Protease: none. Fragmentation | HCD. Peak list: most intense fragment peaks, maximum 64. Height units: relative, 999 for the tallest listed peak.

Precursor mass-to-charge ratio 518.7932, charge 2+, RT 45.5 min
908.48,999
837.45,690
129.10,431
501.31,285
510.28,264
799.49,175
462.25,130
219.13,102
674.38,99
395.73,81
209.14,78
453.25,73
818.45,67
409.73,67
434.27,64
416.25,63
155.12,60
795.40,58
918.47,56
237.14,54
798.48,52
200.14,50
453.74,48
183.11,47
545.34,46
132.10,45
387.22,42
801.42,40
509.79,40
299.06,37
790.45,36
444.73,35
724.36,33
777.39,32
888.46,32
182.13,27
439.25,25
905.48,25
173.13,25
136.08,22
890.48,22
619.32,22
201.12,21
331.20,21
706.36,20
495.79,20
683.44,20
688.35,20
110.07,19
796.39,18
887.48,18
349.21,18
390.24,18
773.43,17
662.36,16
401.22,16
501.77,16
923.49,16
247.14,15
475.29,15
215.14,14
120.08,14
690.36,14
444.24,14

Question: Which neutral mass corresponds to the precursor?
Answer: 1035.572 Da, where the mass equals 2 times (m/z − 1.00728).

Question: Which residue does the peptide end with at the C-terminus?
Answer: Leucine or isoleucine (L/I)

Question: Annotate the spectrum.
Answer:
y1 +L 132.10
y2 +S 219.13
y5 +RGI 545.34
y6 +E 674.38
y7 +Y 837.45
y8 +A 908.48
b2 +KA 200.14
b7 818.45
b7^2+ 409.73
b8 +S 905.48
b8^2+ 453.25
y2-18 201.12
y8-18 890.48
b2-18 182.13
b2-17 183.11
b6-17 688.35
b7-17 801.42
b7-17^2+ 401.22
b8-18 887.48
b8-17 888.46
b8-18^2+ 444.24
b8-17^2+ 444.73
a7 790.45
p-18^2+ 509.79
p-17^2+ 510.28
Y immonium 136.08

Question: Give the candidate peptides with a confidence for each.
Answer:
1. KAYERGISL - 0.99